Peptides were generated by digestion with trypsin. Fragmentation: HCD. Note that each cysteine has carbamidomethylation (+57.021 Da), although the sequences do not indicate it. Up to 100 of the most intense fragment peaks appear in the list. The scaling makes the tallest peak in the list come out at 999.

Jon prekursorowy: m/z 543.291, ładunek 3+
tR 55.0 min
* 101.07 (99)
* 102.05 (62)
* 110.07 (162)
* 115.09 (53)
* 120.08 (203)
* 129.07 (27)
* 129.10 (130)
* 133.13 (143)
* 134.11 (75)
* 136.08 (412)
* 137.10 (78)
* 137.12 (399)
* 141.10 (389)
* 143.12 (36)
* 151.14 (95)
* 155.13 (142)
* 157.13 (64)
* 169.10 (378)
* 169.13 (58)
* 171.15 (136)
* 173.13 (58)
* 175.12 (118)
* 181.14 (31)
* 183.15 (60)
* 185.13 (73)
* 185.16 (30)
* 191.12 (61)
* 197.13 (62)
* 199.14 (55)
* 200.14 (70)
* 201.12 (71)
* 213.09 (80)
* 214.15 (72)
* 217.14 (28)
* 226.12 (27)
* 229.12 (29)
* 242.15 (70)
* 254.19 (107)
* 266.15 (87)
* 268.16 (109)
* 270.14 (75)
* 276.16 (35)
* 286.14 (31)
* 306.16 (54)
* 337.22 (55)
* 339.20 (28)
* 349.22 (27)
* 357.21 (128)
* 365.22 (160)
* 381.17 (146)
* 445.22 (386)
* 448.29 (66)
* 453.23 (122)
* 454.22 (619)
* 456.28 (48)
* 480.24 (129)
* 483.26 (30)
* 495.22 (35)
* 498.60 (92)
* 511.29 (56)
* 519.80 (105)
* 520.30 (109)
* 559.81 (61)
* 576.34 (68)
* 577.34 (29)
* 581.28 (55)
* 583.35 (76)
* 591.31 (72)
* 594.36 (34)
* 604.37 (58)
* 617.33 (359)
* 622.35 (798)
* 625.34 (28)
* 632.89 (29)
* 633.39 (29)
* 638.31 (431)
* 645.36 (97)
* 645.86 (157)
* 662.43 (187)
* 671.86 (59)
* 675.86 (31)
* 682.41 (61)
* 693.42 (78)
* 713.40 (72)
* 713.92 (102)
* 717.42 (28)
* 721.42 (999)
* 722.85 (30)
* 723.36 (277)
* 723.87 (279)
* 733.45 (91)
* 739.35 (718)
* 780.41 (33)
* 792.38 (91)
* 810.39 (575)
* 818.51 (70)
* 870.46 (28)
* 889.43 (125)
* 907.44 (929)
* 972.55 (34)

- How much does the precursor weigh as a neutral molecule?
  Neutral mass = 3 × (m/z − 1.00728) = 1626.851 Da.

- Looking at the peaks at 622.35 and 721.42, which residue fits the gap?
  For a gap of 99.07, the match is valine (V), with residue mass 99.07.

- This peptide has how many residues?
  It contains 15 residues.

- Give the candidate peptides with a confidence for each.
  * KIDPPAVPATGQFMR (prob. 99%)

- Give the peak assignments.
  [(101.07, "Q immonium"), (120.08, "F immonium"), (141.10, "PA-CO internal"), (169.10, "PA internal"), (169.13, "VP-CO internal"), (175.12, "y1"), (197.13, "VP internal"), (201.12, "ID-CO internal"), (213.09, "DP internal"), (229.12, "ID internal"), (266.15, "PPA internal"), (268.16, "PAV internal"), (270.14, "PAT internal"), (276.16, "b5 2+"), (306.16, "y2"), (339.20, "b3-H2O"), (357.21, "b3"), (365.22, "PPAV internal"), (381.17, "DPPA internal"), (445.22, "y8-H2O 2+"), (453.23, "y3"), (454.22, "y8 2+"), (581.28, "y4"), (594.36, "a6"), (622.35, "b6"), (638.31, "y5"), (693.42, "a7"), (721.42, "b7"), (739.35, "y6"), (792.38, "y7-H2O"), (810.39, "y7"), (889.43, "y8-H2O"), (907.44, "y8"), (972.55, "b10-H2O")]

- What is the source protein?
  BRCA2-interacting transcriptional repressor EMSY (EMSY, Q7Z589), residues 1225 to 1239.

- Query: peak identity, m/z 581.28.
  mz=581.28; ion=y4; description=the last 4 residues (QFMR), charge 1+